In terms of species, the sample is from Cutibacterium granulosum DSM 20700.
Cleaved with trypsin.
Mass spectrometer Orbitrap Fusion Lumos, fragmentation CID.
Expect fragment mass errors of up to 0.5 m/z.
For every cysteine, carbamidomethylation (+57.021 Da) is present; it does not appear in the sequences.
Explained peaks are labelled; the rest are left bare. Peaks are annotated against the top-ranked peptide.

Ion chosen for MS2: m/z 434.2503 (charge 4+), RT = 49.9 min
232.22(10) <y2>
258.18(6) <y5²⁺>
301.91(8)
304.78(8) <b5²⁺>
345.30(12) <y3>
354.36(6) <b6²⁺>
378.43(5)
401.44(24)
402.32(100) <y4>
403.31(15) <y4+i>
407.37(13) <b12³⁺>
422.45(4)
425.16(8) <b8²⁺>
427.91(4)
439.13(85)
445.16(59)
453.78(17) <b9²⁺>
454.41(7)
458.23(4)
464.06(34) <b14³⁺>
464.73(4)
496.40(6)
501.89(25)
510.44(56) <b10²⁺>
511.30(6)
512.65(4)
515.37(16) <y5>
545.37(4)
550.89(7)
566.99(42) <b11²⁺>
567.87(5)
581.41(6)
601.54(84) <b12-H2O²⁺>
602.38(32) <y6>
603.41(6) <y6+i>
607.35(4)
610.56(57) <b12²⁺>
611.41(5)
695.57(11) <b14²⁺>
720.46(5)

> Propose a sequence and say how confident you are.
RQAHDVAAGLLSLGLGR
Match probability: 99%
Could also be: n/a

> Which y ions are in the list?
y2, y3, y4, y5 and y6.

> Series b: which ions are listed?
b5, b6, b8, b9, b10, b11, b12 and b14.

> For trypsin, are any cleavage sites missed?
After R1; 1 in total.

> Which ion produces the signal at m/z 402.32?
At m/z 402.32 the ion is y4, which denotes the last 4 residues (GLGR), charge 1+.